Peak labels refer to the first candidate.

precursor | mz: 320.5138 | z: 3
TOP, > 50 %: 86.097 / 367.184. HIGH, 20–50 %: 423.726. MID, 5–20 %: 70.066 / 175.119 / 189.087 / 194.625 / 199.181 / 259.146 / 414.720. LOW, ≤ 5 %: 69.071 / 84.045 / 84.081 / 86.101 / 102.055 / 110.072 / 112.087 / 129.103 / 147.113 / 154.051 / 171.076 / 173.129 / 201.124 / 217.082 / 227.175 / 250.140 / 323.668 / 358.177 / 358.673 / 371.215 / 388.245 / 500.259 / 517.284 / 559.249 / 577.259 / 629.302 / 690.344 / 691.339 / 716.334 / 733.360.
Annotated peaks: y1 = 175.119; y3 = 388.245; y3²⁺ = 194.625; y4 = 517.284; y4²⁺ = 259.146; y5²⁺ = 323.668; y6 = 733.360; y6²⁺ = 367.184; y7²⁺ = 423.726; b2 = 227.175; y3-NH3 = 371.215; y4-NH3 = 500.259; y4-H2O²⁺ = 250.140; y6-NH3 = 716.334; y6-H2O²⁺ = 358.177; y6-NH3²⁺ = 358.673; y7-H2O²⁺ = 414.720; a2 = 199.181; internal LS-CO = 173.129; internal SE-CO = 189.087; internal LS = 201.124; internal SE = 217.082; Imm-E-H2O = 84.045; Imm-L/I = 86.097; Imm-E = 102.055; Imm-R-NH3 = 112.087
ID: ILSEEGRR [firm]
PTMs: none
Mass error: -0.0 ppm
Share of listed intensity explained: 91%
Bond coverage: 6 of 7
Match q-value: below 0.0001
Order taken from the database: G6-R7

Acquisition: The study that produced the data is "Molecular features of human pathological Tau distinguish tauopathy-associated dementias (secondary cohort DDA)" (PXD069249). Biological source: Homo sapiens. Experimental condition: material: brain tissue, Brodmann area 39; extract: sarkosyl-insoluble fraction; clinical group: Pick's disease. Protein digestion was performed with trypsin. Fragment spectra were generated by HCD and measured on Q Exactive HF.